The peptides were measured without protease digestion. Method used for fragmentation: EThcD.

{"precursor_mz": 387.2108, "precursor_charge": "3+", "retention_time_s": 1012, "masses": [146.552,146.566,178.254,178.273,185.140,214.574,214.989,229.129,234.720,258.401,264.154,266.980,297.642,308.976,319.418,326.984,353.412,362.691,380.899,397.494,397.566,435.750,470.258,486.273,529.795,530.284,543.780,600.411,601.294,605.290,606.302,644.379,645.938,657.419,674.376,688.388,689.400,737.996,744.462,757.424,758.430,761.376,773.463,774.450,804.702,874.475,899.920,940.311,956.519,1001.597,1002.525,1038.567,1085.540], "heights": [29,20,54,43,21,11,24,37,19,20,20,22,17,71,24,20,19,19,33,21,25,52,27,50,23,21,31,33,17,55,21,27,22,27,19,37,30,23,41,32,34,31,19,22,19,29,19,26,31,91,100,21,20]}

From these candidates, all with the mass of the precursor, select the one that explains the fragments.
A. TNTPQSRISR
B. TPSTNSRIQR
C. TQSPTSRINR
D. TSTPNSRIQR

TSTPNSRIQR, candidate D. The b, y, c and z ion matches total 2 for A, 6 for B, 2 for C and 8 for D.

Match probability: 99%
Fragment ions: 435.750 y7++ | 486.273 y8++ | 529.795 y9++ | 605.290 c6+ | 757.424 z6+ | 758.430 z6+H+ | 761.376 c7+ | 874.475 c8+ | 1002.525 c9+